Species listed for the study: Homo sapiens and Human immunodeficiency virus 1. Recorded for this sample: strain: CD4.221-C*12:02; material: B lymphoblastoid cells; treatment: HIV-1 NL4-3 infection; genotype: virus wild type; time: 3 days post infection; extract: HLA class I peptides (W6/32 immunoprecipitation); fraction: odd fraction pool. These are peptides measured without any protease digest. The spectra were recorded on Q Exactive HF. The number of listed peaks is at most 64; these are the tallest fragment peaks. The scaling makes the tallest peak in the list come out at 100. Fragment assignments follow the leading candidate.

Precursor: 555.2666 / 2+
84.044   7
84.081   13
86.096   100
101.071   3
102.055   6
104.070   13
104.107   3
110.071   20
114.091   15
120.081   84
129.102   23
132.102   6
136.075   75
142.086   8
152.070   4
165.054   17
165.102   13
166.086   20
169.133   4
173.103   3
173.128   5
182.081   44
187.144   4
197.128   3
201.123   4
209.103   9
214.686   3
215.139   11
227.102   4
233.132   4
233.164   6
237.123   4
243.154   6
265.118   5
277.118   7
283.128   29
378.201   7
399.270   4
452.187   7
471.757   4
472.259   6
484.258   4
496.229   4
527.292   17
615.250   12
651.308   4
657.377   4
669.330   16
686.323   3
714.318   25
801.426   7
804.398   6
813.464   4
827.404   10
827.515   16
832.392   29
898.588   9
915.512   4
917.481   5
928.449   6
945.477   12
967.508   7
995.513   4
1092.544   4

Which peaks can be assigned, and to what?
y1 +Y: 182.081
y2 +T: 283.128
b2 +HA: 209.103
b4 +QD: 452.187
b5 +Y: 615.250
b6 +V: 714.318
b7 +L: 827.404
b8 +T: 928.449
y2-18: 265.118
y3-18: 378.201
a6: 686.323
LT-28 internal: 187.144
LT-18 internal: 197.128
LT internal: 215.139
Imm-Q-17: 84.044
Imm-L/I: 86.096
Imm-Q: 101.071
Imm-H: 110.071
Imm-Y: 136.075

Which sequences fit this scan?
HAQDYVLTY
ID confidence: 99%

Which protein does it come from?
Desmocollin-2 (DSC2, Q02487, Homo sapiens), residues 849 to 857.

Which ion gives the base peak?
m/z 86.096 represents Imm-L/I, namely the immonium ion of leucine or isoleucine.